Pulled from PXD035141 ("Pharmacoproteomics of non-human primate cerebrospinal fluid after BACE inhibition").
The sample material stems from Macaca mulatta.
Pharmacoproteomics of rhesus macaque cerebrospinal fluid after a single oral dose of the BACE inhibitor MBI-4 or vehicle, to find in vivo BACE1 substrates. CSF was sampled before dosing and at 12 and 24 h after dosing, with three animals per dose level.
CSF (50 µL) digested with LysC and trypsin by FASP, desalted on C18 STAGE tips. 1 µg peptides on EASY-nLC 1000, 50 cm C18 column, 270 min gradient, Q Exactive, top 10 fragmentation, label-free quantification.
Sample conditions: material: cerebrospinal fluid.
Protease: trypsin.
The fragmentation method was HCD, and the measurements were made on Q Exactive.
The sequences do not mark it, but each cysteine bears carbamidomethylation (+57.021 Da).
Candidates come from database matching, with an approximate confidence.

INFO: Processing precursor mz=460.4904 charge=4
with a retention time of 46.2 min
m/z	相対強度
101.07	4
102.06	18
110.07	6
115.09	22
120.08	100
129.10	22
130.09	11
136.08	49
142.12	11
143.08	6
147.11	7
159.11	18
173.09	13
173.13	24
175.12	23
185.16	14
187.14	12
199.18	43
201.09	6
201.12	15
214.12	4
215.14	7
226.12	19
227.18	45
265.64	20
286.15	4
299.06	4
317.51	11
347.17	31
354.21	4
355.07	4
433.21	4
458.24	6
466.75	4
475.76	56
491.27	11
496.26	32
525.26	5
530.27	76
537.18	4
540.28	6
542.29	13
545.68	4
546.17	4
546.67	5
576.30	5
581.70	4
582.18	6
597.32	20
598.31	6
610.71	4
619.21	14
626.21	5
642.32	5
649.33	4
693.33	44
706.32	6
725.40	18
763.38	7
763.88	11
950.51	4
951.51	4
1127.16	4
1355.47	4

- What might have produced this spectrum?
  1. LTVNNFAEPQKTPSHR | good, 90%

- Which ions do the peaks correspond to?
  101.07: Imm-Q, 102.06: Imm-E, 110.07: Imm-H, 120.08: Imm-F, 175.12: y1, 187.14: a2, 215.14: b2, 317.51: y8 3+, 354.21: internal PQK, 475.76: y8 2+, 496.26: y4, 525.26: b5-NH3, 540.28: y9 2+, 542.29: b5, 597.32: y5, 649.33: y11 2+, 725.40: y6, 763.38: y13 2+, 763.88: y13 2+ isotope, 950.51: y8, 951.51: y8 isotope

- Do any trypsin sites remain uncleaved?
  The enzyme failed to cut after K11, giving a count of 1.

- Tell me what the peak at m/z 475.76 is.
  The m/z 475.76 peak is y8 2+, meaning the last 8 residues (PQKTPSHR), charge 2+.